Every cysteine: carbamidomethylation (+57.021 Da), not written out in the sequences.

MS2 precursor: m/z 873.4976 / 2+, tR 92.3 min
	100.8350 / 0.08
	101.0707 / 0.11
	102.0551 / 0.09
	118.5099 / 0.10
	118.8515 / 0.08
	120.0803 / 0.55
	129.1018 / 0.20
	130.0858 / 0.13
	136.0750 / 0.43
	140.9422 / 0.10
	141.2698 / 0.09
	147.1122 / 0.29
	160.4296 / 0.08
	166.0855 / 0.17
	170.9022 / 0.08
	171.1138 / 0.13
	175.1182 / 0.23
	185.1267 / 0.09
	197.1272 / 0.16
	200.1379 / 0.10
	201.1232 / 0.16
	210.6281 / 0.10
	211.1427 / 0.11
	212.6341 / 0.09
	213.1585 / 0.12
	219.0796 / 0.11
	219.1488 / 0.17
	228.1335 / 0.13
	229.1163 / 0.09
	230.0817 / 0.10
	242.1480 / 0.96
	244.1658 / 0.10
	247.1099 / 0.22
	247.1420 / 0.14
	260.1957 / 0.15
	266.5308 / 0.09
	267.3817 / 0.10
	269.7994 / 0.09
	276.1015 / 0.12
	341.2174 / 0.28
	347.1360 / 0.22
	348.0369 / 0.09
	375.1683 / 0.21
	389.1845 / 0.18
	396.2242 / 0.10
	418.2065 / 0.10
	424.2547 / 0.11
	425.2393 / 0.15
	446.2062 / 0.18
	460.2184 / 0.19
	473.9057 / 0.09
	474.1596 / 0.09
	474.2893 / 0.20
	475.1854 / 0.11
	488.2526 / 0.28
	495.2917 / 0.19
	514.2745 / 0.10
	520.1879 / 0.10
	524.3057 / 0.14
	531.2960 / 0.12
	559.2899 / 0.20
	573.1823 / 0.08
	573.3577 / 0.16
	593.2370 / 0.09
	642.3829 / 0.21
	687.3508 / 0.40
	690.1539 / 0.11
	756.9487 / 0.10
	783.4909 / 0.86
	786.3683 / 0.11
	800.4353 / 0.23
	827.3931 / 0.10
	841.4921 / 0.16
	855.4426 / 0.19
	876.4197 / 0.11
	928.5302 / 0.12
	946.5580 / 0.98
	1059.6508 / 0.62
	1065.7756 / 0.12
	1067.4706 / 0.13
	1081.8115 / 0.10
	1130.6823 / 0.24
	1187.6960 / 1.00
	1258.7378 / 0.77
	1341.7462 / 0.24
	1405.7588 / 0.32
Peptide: GAIVM[+15.9949]AGAIYPIVDVLK (confidence 0.99)
Mods: oxidation on M5
Chemical formula: C81H136N18O22S
Theoretical neutral mass: 1744.9797 Da
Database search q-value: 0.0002
Measured neutral mass: 1744.981 Da
Peak labels: 101.0707 -> a2 | 129.1018 -> y1-H2O | 130.0858 -> y1-NH3 | 136.0750 -> Y immonium | 147.1122 -> y1 | 185.1267 -> internal-AI | 211.1427 -> internal-PI | 213.1585 -> internal-IV | 219.0796 -> internal-M[+15.9949]A | 242.1480 -> b3 | 247.1099 -> internal-VM[+15.9949] | 260.1957 -> y2 | 276.1015 -> internal-M[+15.9949]AG | 341.2174 -> b4 | 347.1360 -> internal-M[+15.9949]AGA | 375.1683 -> internal-VM[+15.9949]AG | 424.2547 -> b5-CH4SO | 425.2393 -> internal-PIVD | 474.2893 -> y4 | 488.2526 -> b5 | 495.2917 -> b6-CH4SO | 524.3057 -> internal-PIVDV | 531.2960 -> a6 | 559.2899 -> b6 | 573.3577 -> y5 | 687.3508 -> b8 | 783.4909 -> y7 | 800.4353 -> b9 | 841.4921 -> prec-CH4SO 2+ | 946.5580 -> y8 | 1059.6508 -> y9 | 1130.6823 -> y10 | 1187.6960 -> y11 | 1258.7378 -> y12 | 1405.7588 -> y13

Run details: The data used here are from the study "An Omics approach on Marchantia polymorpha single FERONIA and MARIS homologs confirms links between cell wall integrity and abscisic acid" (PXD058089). Sample from Marchantia polymorpha. Peptides were produced with trypsin as the protease. Spectra were recorded on Q Exactive Plus using HCD fragmentation.